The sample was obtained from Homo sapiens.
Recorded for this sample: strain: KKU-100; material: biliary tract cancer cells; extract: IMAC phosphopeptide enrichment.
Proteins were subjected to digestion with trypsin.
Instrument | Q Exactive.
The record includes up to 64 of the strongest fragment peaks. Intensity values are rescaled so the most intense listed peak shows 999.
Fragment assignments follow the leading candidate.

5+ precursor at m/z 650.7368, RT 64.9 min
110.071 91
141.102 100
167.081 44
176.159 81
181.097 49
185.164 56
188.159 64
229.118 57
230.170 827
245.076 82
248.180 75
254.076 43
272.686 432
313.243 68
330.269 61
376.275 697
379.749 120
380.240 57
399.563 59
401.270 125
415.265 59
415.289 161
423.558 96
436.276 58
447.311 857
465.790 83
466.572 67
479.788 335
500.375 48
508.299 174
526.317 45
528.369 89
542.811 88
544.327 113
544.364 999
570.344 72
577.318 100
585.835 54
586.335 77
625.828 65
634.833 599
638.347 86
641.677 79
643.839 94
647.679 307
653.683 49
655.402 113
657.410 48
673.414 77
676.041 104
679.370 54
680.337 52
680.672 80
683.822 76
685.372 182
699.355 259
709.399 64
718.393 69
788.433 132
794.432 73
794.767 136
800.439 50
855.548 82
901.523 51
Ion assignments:
| m/z | ion |
|---|---|
| 376.275 | y1 +K[+229.1629] |
| 447.311 | y2 +A |
| 544.364 | y3 +P |
| 272.686 | y3^2+ |
| 788.433 | y5 +DE |
| 901.523 | y6 +I |
| 379.749 | b3^2+ +[+229.1629]-K[+229.1629]GN |
| 415.265 | b4^2+ +A |
| 479.788 | b5^2+ +E |
| 508.299 | b6^2+ +G |
| 655.402 | y4-H2O |
| 542.811 | b7-H3PO4^2+ |
| 683.822 | b9-H3PO4^2+ |
| 229.118 | ID internal |
| 245.076 | DE internal |
| 526.317 | EGK[+229.1629]-H2O internal |
| 528.369 | GK[+229.1629]L internal |
| 544.327 | EGK[+229.1629] internal |
| 657.410 | EGK[+229.1629]L internal |
| 230.170 | tag ion |
Candidate peptides:
1. [+229.1629]-K[+229.1629]GNAEGS[+79.9663]S[+79.9663]DEEGK[+229.1629]LVIDEPAK[+229.1629], 0.99
Modifications: a TMT 6/10/11-plex tag on the N-terminus, a TMT 6/10/11-plex tag on K1, phosphorylation on S7, phosphorylation on S8, a TMT 6/10/11-plex tag on K13 and a TMT 6/10/11-plex tag on K21 | Molecular formula: C122[13C]16H231N29[15N]4O51P2 | Explained intensity: 55% | Cleavages seen: 9 of 20 | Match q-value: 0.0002